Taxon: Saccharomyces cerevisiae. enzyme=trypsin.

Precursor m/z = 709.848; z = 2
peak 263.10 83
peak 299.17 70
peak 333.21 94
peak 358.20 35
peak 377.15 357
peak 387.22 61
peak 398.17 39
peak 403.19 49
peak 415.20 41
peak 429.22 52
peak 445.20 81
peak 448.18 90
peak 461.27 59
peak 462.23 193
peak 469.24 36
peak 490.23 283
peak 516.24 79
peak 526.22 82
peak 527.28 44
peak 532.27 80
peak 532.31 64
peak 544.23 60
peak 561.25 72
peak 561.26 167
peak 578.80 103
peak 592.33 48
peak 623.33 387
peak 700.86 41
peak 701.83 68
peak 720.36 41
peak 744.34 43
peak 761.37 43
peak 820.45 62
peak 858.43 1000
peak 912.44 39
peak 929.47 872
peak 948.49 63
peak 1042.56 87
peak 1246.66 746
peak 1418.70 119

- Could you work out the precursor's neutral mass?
  1417.681 Da, found by subtracting 1.00728 from the m/z and multiplying the difference by 2.

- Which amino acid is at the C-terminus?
  K = lysine.

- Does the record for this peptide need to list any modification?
  Nope.

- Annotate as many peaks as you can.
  {"858.43": "y8", "929.47": "y9", "377.15": "b3", "490.23": "b4", "462.23": "a4", "561.26": "b5", "578.80": "y11(2+)", "333.21": "y3", "1042.56": "y10", "263.10": "b2", "526.22": "internal-PNDAQ", "299.17": "internal-NIA", "532.31": "y5", "544.23": "b5-17", "461.27": "y4", "761.37": "y7", "744.34": "y7-17", "398.17": "internal-APND", "912.44": "y9-17"}

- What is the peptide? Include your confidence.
  DFNIAPNDAQVSK
ID confidence: very strong